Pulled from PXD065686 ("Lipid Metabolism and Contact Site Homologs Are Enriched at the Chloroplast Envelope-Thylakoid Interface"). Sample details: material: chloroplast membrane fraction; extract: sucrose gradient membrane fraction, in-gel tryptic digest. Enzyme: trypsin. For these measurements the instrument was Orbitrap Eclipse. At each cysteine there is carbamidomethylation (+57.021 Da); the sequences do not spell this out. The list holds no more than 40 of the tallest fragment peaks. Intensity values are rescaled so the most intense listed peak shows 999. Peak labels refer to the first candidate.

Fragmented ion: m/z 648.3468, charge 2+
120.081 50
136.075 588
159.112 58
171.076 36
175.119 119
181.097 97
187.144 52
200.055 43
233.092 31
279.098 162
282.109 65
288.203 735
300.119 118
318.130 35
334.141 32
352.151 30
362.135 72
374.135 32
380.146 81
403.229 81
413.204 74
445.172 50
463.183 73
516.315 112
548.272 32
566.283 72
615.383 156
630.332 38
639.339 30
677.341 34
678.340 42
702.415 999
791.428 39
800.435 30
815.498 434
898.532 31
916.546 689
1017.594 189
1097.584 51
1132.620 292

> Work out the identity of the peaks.
y1 = 175.12, y2 = 288.20, y3 = 403.23, y4 = 516.32, y5 = 615.38, y6 = 702.42, y7 = 815.50, y8 = 916.55, y9 = 1017.59, y10 = 1132.62, b2 = 279.10, b3 = 380.15, y8-H2O = 898.53, b3-H2O = 362.14, b4-H2O = 463.18, a3 = 352.15, precursor-H2O++ = 639.34, int N[Deamidated]TT-H2O = 300.12, int N[Deamidated]TT = 318.13, immonium Y = 136.08

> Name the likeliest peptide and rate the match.
1) YN[Deamidated]TTISVLDLR (0.99)

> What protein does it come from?
Protein NLRC3 (KIW84_023345, A0A9D4YDX6, Pisum sativum), residues 509 to 519.